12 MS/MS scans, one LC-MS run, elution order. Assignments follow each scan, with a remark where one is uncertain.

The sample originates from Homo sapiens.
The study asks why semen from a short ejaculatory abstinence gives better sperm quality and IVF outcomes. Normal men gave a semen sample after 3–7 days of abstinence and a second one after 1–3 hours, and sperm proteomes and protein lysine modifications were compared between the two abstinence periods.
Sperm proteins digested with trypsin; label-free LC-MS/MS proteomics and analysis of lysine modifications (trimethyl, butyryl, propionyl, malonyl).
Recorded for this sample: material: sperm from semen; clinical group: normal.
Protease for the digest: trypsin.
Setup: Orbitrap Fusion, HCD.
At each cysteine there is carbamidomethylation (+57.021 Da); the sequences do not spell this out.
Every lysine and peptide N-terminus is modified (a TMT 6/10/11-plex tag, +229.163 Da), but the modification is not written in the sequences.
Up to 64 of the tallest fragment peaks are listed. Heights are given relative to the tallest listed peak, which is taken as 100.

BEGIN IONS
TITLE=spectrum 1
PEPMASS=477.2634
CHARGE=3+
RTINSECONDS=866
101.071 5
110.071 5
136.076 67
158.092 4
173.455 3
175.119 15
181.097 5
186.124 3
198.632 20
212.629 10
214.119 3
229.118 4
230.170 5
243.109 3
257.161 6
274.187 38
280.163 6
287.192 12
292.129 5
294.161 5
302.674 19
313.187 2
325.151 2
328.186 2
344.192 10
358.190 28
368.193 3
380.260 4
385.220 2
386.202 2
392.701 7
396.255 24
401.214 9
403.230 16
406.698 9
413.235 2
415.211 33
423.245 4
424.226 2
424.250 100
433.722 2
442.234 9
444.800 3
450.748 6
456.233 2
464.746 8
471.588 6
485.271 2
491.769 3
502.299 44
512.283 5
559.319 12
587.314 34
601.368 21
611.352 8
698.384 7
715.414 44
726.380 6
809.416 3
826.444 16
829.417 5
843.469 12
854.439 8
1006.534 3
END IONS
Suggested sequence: GHYQNVVEVR
Reliability: 99%
Other contenders: none close
Calculated mass: 1428.7677 Da | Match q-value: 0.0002 | Order taken from the database: none
What each peak is: {"imm. Q": 101.071, "imm. H": 110.071, "imm. Y": 136.076, "y1-NH3": 158.092, "y1": 175.119, "internal-NV-CO": 186.124, "b2^2": 212.629, "internal-NV": 214.119, "internal-VE": 229.118, "intact tag": 230.170, "internal-QN": 243.109, "y2-NH3": 257.161, "y2": 274.187, "b1": 287.192, "internal-YQ": 292.129, "b3^2": 294.161, "internal-NVV": 313.187, "internal-VVE": 328.186, "b4^2": 358.190, "y3-H2O": 385.220, "y3-NH3": 386.202, "a2": 396.255, "y3": 403.230, "b5-NH3^2": 406.698, "y7-H2O^2": 413.235, "b5^2": 415.211, "b2": 424.250, "b6-NH3^2": 456.233, "b6^2": 464.746, "p-NH3^3": 471.588, "y4-NH3": 485.271, "y4": 502.299, "a3": 559.319, "b3": 587.314, "y5": 601.368, "y6-NH3": 698.384, "y6": 715.414, "y7-NH3": 826.444, "b5": 829.417, "y7": 843.469, "y8": 1006.534}

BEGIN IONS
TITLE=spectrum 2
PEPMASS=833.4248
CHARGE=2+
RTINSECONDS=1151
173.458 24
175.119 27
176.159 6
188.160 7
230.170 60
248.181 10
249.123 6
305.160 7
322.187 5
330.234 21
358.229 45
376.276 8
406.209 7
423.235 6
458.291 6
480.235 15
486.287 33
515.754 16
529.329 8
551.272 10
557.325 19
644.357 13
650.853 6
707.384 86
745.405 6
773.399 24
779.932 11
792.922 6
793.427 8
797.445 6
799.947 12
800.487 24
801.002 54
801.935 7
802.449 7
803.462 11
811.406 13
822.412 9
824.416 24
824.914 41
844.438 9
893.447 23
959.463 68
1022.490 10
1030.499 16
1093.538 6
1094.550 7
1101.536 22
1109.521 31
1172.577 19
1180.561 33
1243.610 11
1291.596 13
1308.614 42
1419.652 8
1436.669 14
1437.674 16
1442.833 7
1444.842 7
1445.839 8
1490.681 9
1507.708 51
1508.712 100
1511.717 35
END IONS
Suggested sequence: QQASEADAAAATFR
Reliability: 99%
Other contenders: none close
Calculated mass: 1664.8321 Da | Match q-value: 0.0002 | Order taken from the database: none
What each peak is: {"y1": 175.119, "intact tag": 230.170, "internal-TF": 249.123, "y2-NH3": 305.160, "y2": 322.187, "a1": 330.234, "b1": 358.229, "y3-NH3": 406.209, "y3": 423.235, "a2": 458.291, "b2": 486.287, "a3": 529.329, "b3": 557.325, "b4": 644.357, "y7": 707.384, "a5": 745.405, "b5": 773.399, "y8": 822.412, "p-H2O^2": 824.416, "p-NH3^2": 824.914, "b6": 844.438, "y9": 893.447, "b7": 959.463, "y10": 1022.490, "b8": 1030.499, "b9": 1101.536, "y11": 1109.521, "b10": 1172.577, "y12": 1180.561, "b11": 1243.610, "y13-NH3": 1291.596, "y13": 1308.614}

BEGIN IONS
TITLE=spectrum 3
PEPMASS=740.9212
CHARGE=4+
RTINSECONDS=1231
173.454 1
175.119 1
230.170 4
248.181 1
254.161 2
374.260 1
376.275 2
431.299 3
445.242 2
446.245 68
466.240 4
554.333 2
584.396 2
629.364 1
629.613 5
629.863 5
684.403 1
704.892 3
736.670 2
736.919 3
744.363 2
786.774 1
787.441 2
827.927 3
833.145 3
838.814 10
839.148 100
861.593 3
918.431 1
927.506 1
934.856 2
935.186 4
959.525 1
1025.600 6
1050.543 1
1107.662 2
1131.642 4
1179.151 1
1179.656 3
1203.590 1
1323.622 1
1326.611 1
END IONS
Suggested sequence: TDPRPDAATIKNDMDKQK
Reliability: 90%
Other contenders: none close
Calculated mass: 2959.6572 Da | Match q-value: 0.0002 | Order taken from the database: T1-D2, P3-R4, P5-D6, A7-D13, M14-D15, K16-Q17
What each peak is: {"intact tag": 230.170, "internal-PR": 254.161, "y1": 376.275, "y3^2": 431.299, "b2": 446.245, "internal-DPRP": 466.240, "y5^2": 554.333, "y16^4": 629.613, "y16^4 iso1": 629.863, "p-NH3^4": 736.670, "p-NH3^4 iso1": 736.919, "y16^3": 839.148, "y3": 861.593, "b13^2": 927.506, "y12^2": 1025.600, "b15^2": 1050.543, "y5": 1107.662, "y14^2": 1131.642}

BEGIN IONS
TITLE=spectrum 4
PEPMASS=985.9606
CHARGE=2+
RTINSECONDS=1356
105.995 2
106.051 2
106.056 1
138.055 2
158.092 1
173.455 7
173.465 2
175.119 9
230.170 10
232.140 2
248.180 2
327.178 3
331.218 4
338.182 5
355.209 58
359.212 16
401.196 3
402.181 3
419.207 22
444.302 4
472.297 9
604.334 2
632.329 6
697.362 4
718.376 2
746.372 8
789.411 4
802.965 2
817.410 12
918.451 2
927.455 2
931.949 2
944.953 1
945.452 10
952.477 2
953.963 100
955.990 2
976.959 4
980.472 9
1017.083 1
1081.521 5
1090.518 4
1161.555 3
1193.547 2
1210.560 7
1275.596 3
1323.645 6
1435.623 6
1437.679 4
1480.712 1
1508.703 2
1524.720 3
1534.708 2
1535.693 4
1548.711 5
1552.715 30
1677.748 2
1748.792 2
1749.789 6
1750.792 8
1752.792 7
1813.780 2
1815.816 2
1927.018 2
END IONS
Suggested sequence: EICNAYTELNDPM[+15.9949]R
Reliability: 99%
Other contenders: none close
Calculated mass: 1969.9077 Da | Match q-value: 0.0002 | Order taken from the database: P12-M13
What each peak is: {"y1-NH3": 158.092, "y1": 175.119, "intact tag": 230.170, "a1": 331.218, "y3-CH4SO": 355.209, "b1": 359.212, "y3-H2O": 401.196, "y3-NH3": 402.181, "y3": 419.207, "a2": 444.302, "b2": 472.297, "a3": 604.334, "b3": 632.329, "y6-CH4SO": 697.362, "a4": 718.376, "b4": 746.372, "a5": 789.411, "b5": 817.410, "y8-CH4SO": 927.455, "a6": 952.477, "p-CH4SO^2": 953.963, "p-H2O^2": 976.959, "b6": 980.472, "b7": 1081.521, "y9-CH4SO": 1090.518, "y10-CH4SO": 1161.555, "b8": 1210.560, "y11-CH4SO": 1275.596, "b9": 1323.645, "y12-CH4SO": 1435.623, "b10": 1437.679, "a11": 1524.720, "b11-H2O": 1534.708, "b11-NH3": 1535.693, "y13-CH4SO": 1548.711, "b11": 1552.715}

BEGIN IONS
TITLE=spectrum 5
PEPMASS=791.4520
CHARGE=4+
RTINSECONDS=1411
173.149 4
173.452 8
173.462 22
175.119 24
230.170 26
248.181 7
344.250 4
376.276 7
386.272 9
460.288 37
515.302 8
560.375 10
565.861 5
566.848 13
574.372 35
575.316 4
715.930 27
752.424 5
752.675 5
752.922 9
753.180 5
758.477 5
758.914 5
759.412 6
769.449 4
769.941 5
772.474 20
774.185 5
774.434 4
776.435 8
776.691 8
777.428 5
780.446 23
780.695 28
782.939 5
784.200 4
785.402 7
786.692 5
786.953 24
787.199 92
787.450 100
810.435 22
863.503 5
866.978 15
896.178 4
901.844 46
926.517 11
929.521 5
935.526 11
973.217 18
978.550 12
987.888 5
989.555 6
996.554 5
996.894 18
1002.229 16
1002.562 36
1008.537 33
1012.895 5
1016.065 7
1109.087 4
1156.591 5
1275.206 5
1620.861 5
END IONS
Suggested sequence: RYAGLKPGELPTCESLKDTIAR
Reliability: 90%
Other contenders: none close
Calculated mass: 3161.7839 Da | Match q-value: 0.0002 | Order taken from the database: Y2-K6, P7-E9, P11-E14, S15-K17
What each peak is: {"y1": 175.119, "intact tag": 230.170, "b1": 386.272, "y4": 460.288, "b6-NH3^2": 565.861, "y8^2": 566.848, "b6^2": 574.372, "y5": 575.316, "b9^2": 715.930, "b10^2": 772.474, "p-H2O^4": 786.953, "p-NH3^4": 787.199, "p-NH3^4 iso1": 787.450, "y12^2": 810.435, "b17^3": 863.503, "y13^2": 866.978, "b18^3": 901.844, "y21^3": 926.517, "b19^3": 935.526, "b20^3": 973.217, "b21^3": 996.894, "y16^2": 1008.537, "b14^2": 1016.065}

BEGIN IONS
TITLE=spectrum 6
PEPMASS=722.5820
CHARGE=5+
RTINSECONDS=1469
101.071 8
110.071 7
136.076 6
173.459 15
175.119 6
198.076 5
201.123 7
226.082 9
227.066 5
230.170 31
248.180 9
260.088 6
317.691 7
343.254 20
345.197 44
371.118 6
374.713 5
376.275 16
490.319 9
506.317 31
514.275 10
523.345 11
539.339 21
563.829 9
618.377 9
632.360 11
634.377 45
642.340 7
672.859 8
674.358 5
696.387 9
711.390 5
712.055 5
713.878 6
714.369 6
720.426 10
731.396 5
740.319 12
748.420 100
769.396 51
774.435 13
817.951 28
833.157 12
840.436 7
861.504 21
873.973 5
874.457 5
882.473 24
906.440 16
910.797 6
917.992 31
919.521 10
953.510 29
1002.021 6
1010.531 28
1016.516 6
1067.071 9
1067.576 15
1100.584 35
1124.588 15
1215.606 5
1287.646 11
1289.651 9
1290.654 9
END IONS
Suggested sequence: IYQNIQDGSLDLNAAESGVQHKPSAPQGGR
Reliability: 99%
Other contenders: none close
Calculated mass: 3607.8749 Da | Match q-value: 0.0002 | Order taken from the database: Q6-L10, G18-V19, P23-A25, P26-G29
What each peak is: {"imm. Q": 101.071, "imm. H": 110.071, "imm. Y": 136.076, "y1": 175.119, "internal-SL": 201.123, "intact tag": 230.170, "internal-DGS": 260.088, "b1": 343.254, "b2": 506.317, "y5": 514.275, "y9^2": 563.829, "y10^2": 632.360, "b3": 634.377, "y11^2": 696.387, "a4": 720.426, "b4-NH3": 731.396, "b4": 748.420, "y8": 769.396, "y13^2": 774.435, "y14^2": 817.951, "b5": 861.504, "y15^2": 882.473, "y16^2": 917.992, "y17^2": 953.510, "y18-NH3^2": 1002.021, "y18^2": 1010.531, "y19^2": 1067.071, "y19^2 iso1": 1067.576, "y20^2": 1124.588}

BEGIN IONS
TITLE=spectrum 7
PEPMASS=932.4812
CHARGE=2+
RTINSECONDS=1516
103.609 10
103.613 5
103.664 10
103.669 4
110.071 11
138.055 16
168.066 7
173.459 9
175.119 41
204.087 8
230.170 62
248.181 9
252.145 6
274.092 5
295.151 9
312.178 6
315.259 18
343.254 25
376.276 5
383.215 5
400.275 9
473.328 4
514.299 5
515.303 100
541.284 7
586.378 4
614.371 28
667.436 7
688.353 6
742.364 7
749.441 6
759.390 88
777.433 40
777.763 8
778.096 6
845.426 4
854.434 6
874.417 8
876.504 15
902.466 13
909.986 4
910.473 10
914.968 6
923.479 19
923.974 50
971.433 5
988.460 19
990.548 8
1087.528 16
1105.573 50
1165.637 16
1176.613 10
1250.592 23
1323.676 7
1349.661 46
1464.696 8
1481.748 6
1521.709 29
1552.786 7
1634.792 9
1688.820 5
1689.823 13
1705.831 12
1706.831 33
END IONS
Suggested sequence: LGDVYVNDAFGTAHR
Reliability: 99%
Other contenders: none close
Calculated mass: 1862.9478 Da | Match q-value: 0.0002 | Order taken from the database: G11-T12
What each peak is: {"imm. H": 110.071, "y1": 175.119, "intact tag": 230.170, "y2-NH3": 295.151, "y2": 312.178, "a1": 315.259, "b1": 343.254, "y3": 383.215, "b2": 400.275, "b3": 515.303, "y5": 541.284, "a4": 586.378, "b4": 614.371, "y6": 688.353, "y7-NH3": 742.364, "a5": 749.441, "y7": 759.390, "b5": 777.433, "b14^2": 845.426, "y8": 874.417, "b6": 876.504, "p-H2O^2": 923.479, "p-NH3^2": 923.974, "y9-NH3": 971.433, "y9": 988.460, "b7": 990.548, "y10": 1087.528, "b8": 1105.573, "b9": 1176.613, "y11": 1250.592, "b10": 1323.676, "y12": 1349.661, "y13": 1464.696, "b12": 1481.748, "y14": 1521.709, "b13": 1552.786}

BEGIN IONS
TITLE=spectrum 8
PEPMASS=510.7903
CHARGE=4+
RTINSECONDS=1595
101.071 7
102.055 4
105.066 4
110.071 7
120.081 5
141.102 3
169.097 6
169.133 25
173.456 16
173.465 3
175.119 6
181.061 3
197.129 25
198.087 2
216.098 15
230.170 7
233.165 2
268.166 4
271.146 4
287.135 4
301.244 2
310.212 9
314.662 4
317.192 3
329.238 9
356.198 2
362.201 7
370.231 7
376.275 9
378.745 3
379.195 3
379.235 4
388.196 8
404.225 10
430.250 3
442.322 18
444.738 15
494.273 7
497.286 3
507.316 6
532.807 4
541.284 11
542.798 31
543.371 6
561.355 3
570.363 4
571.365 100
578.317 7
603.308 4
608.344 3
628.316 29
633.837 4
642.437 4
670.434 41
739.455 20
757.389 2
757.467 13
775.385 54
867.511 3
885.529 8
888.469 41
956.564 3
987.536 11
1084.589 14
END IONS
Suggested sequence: VLEVSQAPVIFSHSAAR
Reliability: 99%
Other contenders: none close
Calculated mass: 2039.1367 Da | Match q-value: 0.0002 | Order taken from the database: none
What each peak is: {"imm. Q": 101.071, "imm. E": 102.055, "imm. H": 110.071, "imm. F": 120.081, "internal-AP-CO": 141.102, "internal-AP": 169.097, "internal-PV-CO": 169.133, "y1": 175.119, "internal-PV": 197.129, "internal-SQ-H2O": 198.087, "internal-SQ": 216.098, "intact tag": 230.170, "internal-APV": 268.166, "y5^2": 271.146, "internal-SQA": 287.135, "a1": 301.244, "internal-PVI": 310.212, "y6^2": 314.662, "y3": 317.192, "b1": 329.238, "y10^3": 362.201, "y7-H2O^2": 379.195, "y7^2": 388.196, "y4": 404.225, "b2": 442.322, "y8^2": 444.738, "y9^2": 494.273, "y5": 541.284, "y10^2": 542.798, "a3": 543.371, "b3": 571.365, "y11^2": 578.317, "y6": 628.316, "y12-NH3^2": 633.837, "a4": 642.437, "b4": 670.434, "b5-H2O": 739.455, "b5": 757.467, "y7": 775.385, "b6-H2O": 867.511, "b6": 885.529, "y8": 888.469, "b7": 956.564, "y9": 987.536, "y10": 1084.589}

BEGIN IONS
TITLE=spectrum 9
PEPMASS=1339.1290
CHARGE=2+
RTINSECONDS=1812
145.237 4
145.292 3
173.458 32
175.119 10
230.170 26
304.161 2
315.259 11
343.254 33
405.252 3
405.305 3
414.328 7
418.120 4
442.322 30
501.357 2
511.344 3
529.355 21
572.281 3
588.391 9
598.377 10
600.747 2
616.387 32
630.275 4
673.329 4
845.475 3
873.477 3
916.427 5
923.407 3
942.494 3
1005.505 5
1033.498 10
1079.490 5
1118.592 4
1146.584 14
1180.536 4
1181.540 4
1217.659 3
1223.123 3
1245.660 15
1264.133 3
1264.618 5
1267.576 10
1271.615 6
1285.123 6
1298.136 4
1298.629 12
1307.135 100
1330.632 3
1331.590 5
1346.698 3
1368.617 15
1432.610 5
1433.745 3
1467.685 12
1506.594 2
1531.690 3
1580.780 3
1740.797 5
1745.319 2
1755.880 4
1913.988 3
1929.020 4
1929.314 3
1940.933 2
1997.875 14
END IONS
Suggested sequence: LVSSPCCIVTSTYGWTANM[+15.9949]ER
Reliability: 99%
Other contenders: none close
Calculated mass: 2676.2549 Da | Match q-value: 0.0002 | Order taken from the database: P5-C6, T12-G14, T16-M19
What each peak is: {"y1": 175.119, "intact tag": 230.170, "y2": 304.161, "a1": 315.259, "b1": 343.254, "a2": 414.328, "internal-PCC": 418.120, "b2": 442.322, "a3": 501.357, "b3-H2O": 511.344, "b3": 529.355, "y5-CH4SO": 572.281, "a4": 588.391, "b4-H2O": 598.377, "b4": 616.387, "internal-PCCIV": 630.275, "y6-CH4SO": 673.329, "a6": 845.475, "b6": 873.477, "y8-CH4SO": 916.427, "y7": 923.407, "a7": 1005.505, "b7": 1033.498, "y9-CH4SO": 1079.490, "a8": 1118.592, "b8": 1146.584, "y10-CH4SO": 1180.536, "y10-CH4SO iso1": 1181.540, "a9": 1217.659, "b9": 1245.660, "y11-CH4SO": 1267.576, "p-CH4SO^2": 1307.135, "p-NH3^2": 1330.632, "b10": 1346.698, "y12-CH4SO": 1368.617, "y12": 1432.610, "b11": 1433.745, "y13-CH4SO": 1467.685, "y13": 1531.690, "y14-CH4SO": 1580.780, "y15-CH4SO": 1740.797, "b15": 1940.933, "y17-CH4SO": 1997.875}

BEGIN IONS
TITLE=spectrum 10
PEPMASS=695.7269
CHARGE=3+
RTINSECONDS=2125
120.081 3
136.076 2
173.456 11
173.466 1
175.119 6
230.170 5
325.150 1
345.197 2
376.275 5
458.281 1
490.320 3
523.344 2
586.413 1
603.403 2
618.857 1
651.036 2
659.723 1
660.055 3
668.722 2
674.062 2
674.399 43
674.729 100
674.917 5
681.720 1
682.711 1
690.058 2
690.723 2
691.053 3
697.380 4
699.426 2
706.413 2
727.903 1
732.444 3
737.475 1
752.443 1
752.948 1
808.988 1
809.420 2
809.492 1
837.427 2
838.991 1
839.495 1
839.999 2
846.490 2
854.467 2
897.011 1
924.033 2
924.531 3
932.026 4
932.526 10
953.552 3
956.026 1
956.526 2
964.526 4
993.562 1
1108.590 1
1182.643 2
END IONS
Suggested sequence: DLTDYLM[+15.9949]KILTER
Reliability: 55%
Other contenders: something else - 45%
What each peak is: {"imm. Y": 136.076, "y1": 175.119, "intact tag": 230.170, "b1": 345.197, "b2": 458.281, "p-CH4SO^3": 674.399, "p-CH4SO^3 iso1": 674.729, "p-NH3^3": 690.058, "y9^2": 706.413, "b8^2": 727.903, "a5": 809.420, "b5": 837.427, "b12^2": 956.026, "b12^2 iso1": 956.526}

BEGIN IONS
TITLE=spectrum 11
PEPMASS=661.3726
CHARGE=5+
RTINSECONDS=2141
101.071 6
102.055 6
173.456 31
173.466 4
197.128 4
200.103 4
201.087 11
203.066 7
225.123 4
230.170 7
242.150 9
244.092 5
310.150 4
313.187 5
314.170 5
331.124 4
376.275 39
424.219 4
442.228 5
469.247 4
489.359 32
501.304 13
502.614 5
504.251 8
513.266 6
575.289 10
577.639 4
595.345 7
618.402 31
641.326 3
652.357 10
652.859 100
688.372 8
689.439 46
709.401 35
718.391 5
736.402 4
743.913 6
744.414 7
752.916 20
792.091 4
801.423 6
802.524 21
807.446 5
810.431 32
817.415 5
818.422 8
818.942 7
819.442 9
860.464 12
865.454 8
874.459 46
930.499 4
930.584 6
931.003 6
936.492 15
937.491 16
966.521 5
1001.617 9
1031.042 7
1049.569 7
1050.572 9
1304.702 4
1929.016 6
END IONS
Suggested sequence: KLEGDSTDLSDQIAELQAQIAELK
Reliability: 99%
Other contenders: none close
Calculated mass: 3301.8226 Da | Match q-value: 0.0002 | Order taken from the database: K1-D5, S6-T7, L16-A18
What each peak is: {"imm. Q": 101.071, "imm. E": 102.055, "internal-QA": 200.103, "internal-AE": 201.087, "internal-DS": 203.066, "intact tag": 230.170, "internal-QI": 242.150, "internal-DQ": 244.092, "internal-QIA": 313.187, "internal-IAE": 314.170, "internal-SDQ": 331.124, "y1": 376.275, "internal-QIAE": 442.228, "y2": 489.359, "b5^2": 501.304, "b7^2": 595.345, "y3": 618.402, "b8^2": 652.859, "y4": 689.439, "b9^2": 709.401, "b10-H2O^2": 743.913, "b10-H2O^2 iso1": 744.414, "b10^2": 752.916, "b11-H2O^2": 801.423, "y5": 802.524, "b11^2": 810.431, "b12-H2O^2": 865.454, "b12^2": 874.459, "y6": 930.584, "b13^2": 931.003, "b14^2": 966.521, "b15^2": 1031.042, "b8": 1304.702}

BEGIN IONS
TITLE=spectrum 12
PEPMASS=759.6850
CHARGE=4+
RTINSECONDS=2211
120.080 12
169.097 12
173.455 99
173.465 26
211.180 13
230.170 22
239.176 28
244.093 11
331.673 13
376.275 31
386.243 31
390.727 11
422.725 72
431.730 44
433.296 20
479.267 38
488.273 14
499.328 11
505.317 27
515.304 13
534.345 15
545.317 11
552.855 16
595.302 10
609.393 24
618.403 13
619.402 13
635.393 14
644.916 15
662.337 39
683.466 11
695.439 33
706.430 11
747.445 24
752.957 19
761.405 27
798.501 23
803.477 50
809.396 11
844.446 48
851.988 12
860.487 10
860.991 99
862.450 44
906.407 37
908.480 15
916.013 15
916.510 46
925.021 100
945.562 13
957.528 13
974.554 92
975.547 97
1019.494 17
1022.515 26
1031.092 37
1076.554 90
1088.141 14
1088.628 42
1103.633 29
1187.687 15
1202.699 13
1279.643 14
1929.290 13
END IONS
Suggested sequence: DLGM[+15.9949]VTILVQDTDTALKELEK
Reliability: 99%
Other contenders: none close
Calculated mass: 3034.7080 Da | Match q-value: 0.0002 | Order taken from the database: D1-G3
What each peak is: {"intact tag": 230.170, "internal-QD": 244.093, "y1": 376.275, "y2": 505.317, "b3": 515.304, "y5^2": 552.855, "y6^2": 609.393, "y3": 618.403, "y7^2": 644.916, "b4": 662.337, "y8^2": 695.439, "y4": 747.445, "y9^2": 752.957, "b5": 761.405, "y10^2": 803.477, "b6-H2O": 844.446, "y11-H2O^2": 851.988, "y11^2": 860.991, "b6": 862.450, "y12-H2O^2": 916.013, "y12-NH3^2": 916.510, "y12^2": 925.021, "b7-H2O": 957.528, "y13^2": 974.554, "b7": 975.547, "y14^2": 1031.092, "b8": 1088.628, "b9": 1187.687}
Likely interfering peptide: VILQDFTGVPAVVDFAAMR/3 at m/z 760.09, with y5 595.302, b4 683.466, y7 809.396, b6 945.562, y10 1076.554, b8 1103.633, b9 1202.699